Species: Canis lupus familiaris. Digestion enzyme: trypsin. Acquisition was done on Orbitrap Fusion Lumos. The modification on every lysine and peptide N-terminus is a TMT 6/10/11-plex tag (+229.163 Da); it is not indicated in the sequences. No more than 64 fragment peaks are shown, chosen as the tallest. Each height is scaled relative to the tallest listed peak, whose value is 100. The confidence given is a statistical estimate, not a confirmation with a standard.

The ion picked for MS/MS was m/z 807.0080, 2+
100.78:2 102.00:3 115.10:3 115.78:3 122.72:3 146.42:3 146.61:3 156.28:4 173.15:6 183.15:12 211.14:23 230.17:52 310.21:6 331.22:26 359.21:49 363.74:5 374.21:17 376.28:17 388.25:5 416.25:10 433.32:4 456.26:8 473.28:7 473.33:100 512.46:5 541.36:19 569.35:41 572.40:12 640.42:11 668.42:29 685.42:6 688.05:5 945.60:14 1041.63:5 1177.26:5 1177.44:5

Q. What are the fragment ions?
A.
ion	m/z
y1 +K	376.28
y2 +P	473.33
y3 +V	572.40
y6 +PLY	945.60
b1 +E	359.21
b2 +P	456.26
b3 +L	569.35
b4 +V	668.42
a1	331.22
a3	541.36
a4	640.42
internal PL-CO	183.15
internal PL	211.14
internal PLV	310.21
internal PLY	374.21
internal VPLY	473.28
tag ion	230.17

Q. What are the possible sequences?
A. EPLVPLYVPK (confidence 99%)

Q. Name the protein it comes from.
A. Epidermal growth factor receptor kinase substrate 8-like protein 2 (EPS8L2, A0A8C0RDD2), residues 498 to 507 (shared; other genes: 1).